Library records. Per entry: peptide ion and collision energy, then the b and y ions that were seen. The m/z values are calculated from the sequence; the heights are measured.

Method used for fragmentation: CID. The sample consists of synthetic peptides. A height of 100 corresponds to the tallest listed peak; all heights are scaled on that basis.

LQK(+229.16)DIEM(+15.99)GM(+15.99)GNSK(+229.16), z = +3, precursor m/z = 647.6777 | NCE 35
357.7210	4	b4^2
376.2757	42	y1
391.2074	12	y5^2
414.2631	4	b5^2
419.7181	12	y6^2
463.3078	58	y2
478.7843	8	b6^2
493.2358	42	y7^2
552.3021	50	b7^2
557.7571	15	y8^2
577.3507	35	y3
580.8128	15	b8^2
599.4078	31	b3
614.2992	27	y9^2
634.3721	100	y4
654.3305	8	b9^2
682.8412	12	b10^2
714.4348	12	b4
739.8627	8	b11^2
781.4075	8	y5
783.3787	23	b12^2
827.5188	27	b5
838.4290	23	y6
956.5614	23	b6
985.4644	8	y7
1103.5968	4	b7

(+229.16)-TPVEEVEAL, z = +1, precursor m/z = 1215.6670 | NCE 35
527.3391	8	b3
656.3817	18	b4
785.4243	52	b5
884.4927	53	b6
885.4564	16	y8
1013.5353	96	b7
1084.5724	100	b8

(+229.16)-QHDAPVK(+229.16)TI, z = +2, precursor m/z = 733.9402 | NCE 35
358.2288	15	b1
495.2877	11	b2
555.3295	5	y8^2
590.4075	8	y3
610.3146	100	b3
617.8691	29	b7^2
668.3929	17	b8^2
681.3517	21	b4
689.4759	13	y4
778.4045	2	b5
786.5287	25	y5
857.5658	84	y6
877.4730	5	b6
972.5927	14	y7
1109.6516	18	y8

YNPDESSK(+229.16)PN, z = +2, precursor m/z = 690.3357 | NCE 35
230.1135	20	y2
278.1135	3	b2
445.7427	2	y6^2
490.1932	3	b4
551.7825	100	y8^2
575.7825	18	b8^2
587.3714	4	y3
608.8040	4	y9^2
619.2358	5	b5
624.3089	17	b9^2
674.4034	7	y4
761.4355	7	y5
793.2999	1	b7
890.4781	3	y6
1005.5050	1	y7
1102.5577	8	y8
1150.5577	50	b8

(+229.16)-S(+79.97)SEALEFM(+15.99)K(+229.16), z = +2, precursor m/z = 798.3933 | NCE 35
376.2757	80	y1
397.1686	37	b1
400.2147	1	y4^2
456.7567	11	y5^2
484.2006	6	b2
492.2753	1	y6^2
523.3112	21	y2
556.7966	4	y7^2
600.3126	6	y8^2
613.2432	67	b3
670.3796	100	y3
684.2803	71	b4
912.5062	53	y5
926.4070	88	b6
983.5433	69	y6
1073.4753	25	b7
1112.5859	26	y7
1199.6179	80	y8
1220.5107	27	b8

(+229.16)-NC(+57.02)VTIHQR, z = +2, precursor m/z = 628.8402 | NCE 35
303.1775	9	y2
327.6877	4	y5^2
344.2131	34	b1
377.2219	3	y6^2
440.2365	22	y3
457.2373	7	y7^2
477.7551	54	b6^2
504.2438	38	b2
541.7844	31	b7^2
553.3205	28	y4
603.3122	55	b3
654.3682	27	y5
704.3599	68	b4
753.4366	16	y6
817.4440	100	b5
913.4672	23	y7
954.5029	62	b6
1082.5614	43	b7

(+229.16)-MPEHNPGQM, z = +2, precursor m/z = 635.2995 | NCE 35
278.1169	3	y2
335.1384	1	y3
361.2107	7	b1
362.6861	4	b4^2
419.7076	15	b5^2
432.1911	48	y4
458.2635	1	b2
468.2340	5	b6^2
496.7447	14	b7^2
546.2341	18	y5
560.7740	88	b8^2
587.3060	8	b3
683.2930	4	y6
724.3650	22	b4
838.4079	100	b5
909.3883	12	y8
992.4821	3	b7

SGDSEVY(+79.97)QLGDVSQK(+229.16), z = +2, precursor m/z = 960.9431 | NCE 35
376.2757	34	y1
476.1623	4	b5
488.2873	2	y7^2
504.3343	11	y2
552.3165	2	y8^2
575.2308	9	b6
591.3663	64	y3
673.8314	16	y9^2
690.4348	54	y4
723.3656	6	y10^2
787.8869	8	y11^2
805.4617	35	y5
818.2604	15	b7
831.4029	15	y12^2
862.4832	100	y6
888.9164	12	y13^2
917.4271	25	y14^2
946.3190	16	b8
975.5672	37	y7
1059.4031	44	b9
1103.6259	25	y8
1116.4246	7	b10
1231.4514	14	b11
1330.5199	29	b12
1346.6555	35	y9
1417.5519	6	b13
1445.7239	9	y10
1545.6105	10	b14

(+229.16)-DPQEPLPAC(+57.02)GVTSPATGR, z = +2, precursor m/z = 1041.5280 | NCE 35
345.1971	46	b1
442.2499	2	b2
501.2780	10	y5
570.3085	18	b3
587.2877	3	y12^2
588.3100	7	y6
689.3577	10	y7
692.3561	2	y14^2
699.3511	53	b4
788.4261	3	y8
796.4039	9	b5
845.4476	9	y9
869.4330	15	y17^2
909.4879	38	b6
1005.4782	10	y10
1006.5406	4	b7
1076.5153	4	y11
1077.5778	7	b8
1173.5681	76	y12
1237.6084	5	b9
1286.6521	4	y13
1294.6299	3	b10
1383.7050	100	y14
1393.6984	7	b11
1494.7460	9	b12
1512.7476	11	y15
1581.7781	5	b13
1640.8060	1	y16
1737.8589	79	y17
1749.8679	1	b15
1907.9370	1	b17

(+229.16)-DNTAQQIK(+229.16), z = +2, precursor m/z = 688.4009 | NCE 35
345.1971	35	b1
376.2757	100	y1
459.2401	20	b2
489.3598	46	y2
516.3060	4	y7^2
560.2878	85	b3
617.4184	48	y3
631.3249	52	b4
745.4769	52	y4
759.3834	41	b5
816.5141	57	y5
887.4420	91	b6
917.5618	24	y6
1000.5261	80	b7
1031.6046	67	y7

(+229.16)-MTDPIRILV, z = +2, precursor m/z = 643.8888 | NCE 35
361.2107	2	b1
462.2584	2	b2
472.2653	8	b6^2
528.8073	4	b7^2
577.2853	100	b3
585.3493	13	b8^2
674.3381	1	b4
710.4923	98	y6
787.4221	2	b5
926.5670	5	y8

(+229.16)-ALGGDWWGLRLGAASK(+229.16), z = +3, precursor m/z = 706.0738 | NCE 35
301.2073	5	b1
376.2757	2	y1
414.2914	4	b2
463.3078	4	y2
471.3128	2	b3
522.8400	1	y8^2
528.3343	1	b4
534.3448	4	y3
551.3507	2	y9^2
605.3820	3	y4
643.3613	45	b5
644.3904	17	y10^2
662.4034	10	y5
671.3669	7	b10^2
727.9089	2	b11^2
737.4301	100	y11^2
756.4197	1	b12^2
775.4875	9	y6
794.9435	1	y12^2
823.4542	3	y13^2
827.4568	2	b14^2
829.4406	5	b6
851.9650	13	y14^2
870.9728	2	b15^2
908.5070	14	y15^2
1015.5199	3	b7
1072.5414	2	b8

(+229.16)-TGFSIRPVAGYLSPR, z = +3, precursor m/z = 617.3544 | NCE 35
175.1190	2	y1
236.6475	2	y4^2
272.1717	7	y2
318.1792	2	y5^2
331.2179	6	b1
359.2037	7	y3
388.2393	4	b2
446.2661	76	b6^2
472.2878	6	y4
480.2691	8	y9^2
494.7925	1	b7^2
535.3077	17	b3
544.3267	9	b8^2
558.3196	4	y10^2
579.8453	6	b9^2
622.3398	21	b4
635.3511	6	y5
658.3777	7	y12^2
689.8876	55	b11^2
692.3726	28	y6
731.9119	6	y13^2
735.4238	19	b5
746.4297	48	b12^2
760.4226	22	y14^2
763.4097	33	y7
789.9457	100	b13^2
838.4721	26	b14^2
862.4781	7	y8
891.5250	3	b6
959.5309	95	y9
1378.7681	1	b11